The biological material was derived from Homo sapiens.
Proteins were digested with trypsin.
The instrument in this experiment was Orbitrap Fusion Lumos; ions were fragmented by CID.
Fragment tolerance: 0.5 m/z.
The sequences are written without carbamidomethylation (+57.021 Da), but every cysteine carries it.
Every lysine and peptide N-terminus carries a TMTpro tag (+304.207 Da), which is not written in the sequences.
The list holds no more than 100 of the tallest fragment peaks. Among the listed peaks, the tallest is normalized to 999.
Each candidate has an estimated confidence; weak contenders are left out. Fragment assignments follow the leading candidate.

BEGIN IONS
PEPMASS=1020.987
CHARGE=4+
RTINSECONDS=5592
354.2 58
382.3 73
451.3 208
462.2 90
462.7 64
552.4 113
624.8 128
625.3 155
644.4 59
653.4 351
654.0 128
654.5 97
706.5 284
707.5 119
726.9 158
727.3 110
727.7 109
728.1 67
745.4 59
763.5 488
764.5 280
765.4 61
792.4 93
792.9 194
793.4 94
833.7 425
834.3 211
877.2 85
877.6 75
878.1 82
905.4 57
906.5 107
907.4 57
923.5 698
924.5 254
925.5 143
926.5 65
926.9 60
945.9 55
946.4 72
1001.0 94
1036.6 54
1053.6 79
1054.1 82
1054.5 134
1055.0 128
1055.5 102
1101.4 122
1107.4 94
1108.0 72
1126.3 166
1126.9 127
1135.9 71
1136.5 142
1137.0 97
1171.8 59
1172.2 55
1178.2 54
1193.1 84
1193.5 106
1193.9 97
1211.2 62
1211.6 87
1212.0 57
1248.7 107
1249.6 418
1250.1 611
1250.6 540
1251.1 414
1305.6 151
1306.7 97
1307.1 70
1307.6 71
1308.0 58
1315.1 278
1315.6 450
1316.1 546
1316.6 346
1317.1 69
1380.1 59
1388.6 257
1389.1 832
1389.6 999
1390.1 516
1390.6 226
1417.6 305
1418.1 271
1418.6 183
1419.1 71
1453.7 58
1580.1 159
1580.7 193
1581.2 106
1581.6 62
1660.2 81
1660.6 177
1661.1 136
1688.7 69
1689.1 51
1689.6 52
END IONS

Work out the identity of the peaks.
1389.1 -> b21^2 | 923.5 -> y6 | 763.5 -> y5 | 1315.6 -> b20^2 | 1249.6 -> b19^2 | 653.4 -> y10^2 | 706.5 -> y4 | 764.5 -> y5 iso1 | 924.5 -> y6 iso1 | 451.3 -> y1 | 1580.1 -> b25^2 | 726.9 -> y11^2 | 1305.6 -> y10 | 1136.5 -> b17^2 | 1054.5 -> b16^2 | 707.5 -> y4 iso1 | 552.4 -> y2 | 1248.7 -> y9 | 1193.5 -> b18^2 | 1306.7 -> y10 iso1 | 792.4 -> y12^2 or b11^2 | 462.2 -> y6^2 | 1660.2 -> b26^2 | 382.3 -> y5^2 | 946.4 -> b14^2 | 745.4 -> y5-H2O | 905.4 -> y6-H2O | 1036.6 -> y7

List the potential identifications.
LFPNSLDQTDM(ox)HGDSEYNIMFGPDICGPGTK
Chance of being right: 0.98

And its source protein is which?
Calreticulin (CALR, P27797), residues 112 to 142.

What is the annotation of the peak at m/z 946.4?
Assignment for m/z 946.4: b14^2, i.e. the first 14 residues (LFPNSLDQTDMHGD), charge 2+.

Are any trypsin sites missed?
No, none.